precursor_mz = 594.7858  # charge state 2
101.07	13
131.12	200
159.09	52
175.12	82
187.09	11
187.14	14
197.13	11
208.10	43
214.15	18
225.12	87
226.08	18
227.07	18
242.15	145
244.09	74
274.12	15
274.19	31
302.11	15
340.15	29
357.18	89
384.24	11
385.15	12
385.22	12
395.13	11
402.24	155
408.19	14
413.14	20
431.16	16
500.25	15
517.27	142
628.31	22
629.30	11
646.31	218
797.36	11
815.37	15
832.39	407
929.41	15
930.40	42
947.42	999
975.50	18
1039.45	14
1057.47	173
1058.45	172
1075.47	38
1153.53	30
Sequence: LQDWEDQVR [0.99]
Modified residues: none | Chemical formula: C51H77N15O18 | Precursor error: -0.0 ppm | Bonds covered: 8 of 8 | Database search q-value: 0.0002
Peaks accounted for: 947.42 is y7+, 832.39 is y6+, 646.31 is y5+, 1057.47 is y8-H2O+, 1058.45 is y8-NH3+, 402.24 is y3+, 242.15 is b2+, 517.27 is y4+, 357.18 is b3+, 225.12 is b2-NH3+, 175.12 is y1+, 244.09 is int. QD, 159.09 is imm. W, 930.40 is y7-NH3+, 1075.47 is y8+, 274.19 is y2+, 340.15 is b3-NH3+, 628.31 is y5-H2O+, 413.14 is int. DWE-H2O, 214.15 is a2+, 431.16 is int. DWE, 302.11 is int. DW, 815.37 is y6-NH3+, 929.41 is y7-H2O+, 500.25 is y4-NH3+, 274.12 is int. DW-CO, 408.19 is y6-NH3++, 101.07 is imm. Q, 385.22 is y3-NH3+, 384.24 is y3-H2O+

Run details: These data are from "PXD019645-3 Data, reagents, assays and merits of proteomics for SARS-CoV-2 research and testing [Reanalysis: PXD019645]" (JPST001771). The proteins underwent trypsin digestion. These spectra were measured on Orbitrap Fusion Lumos.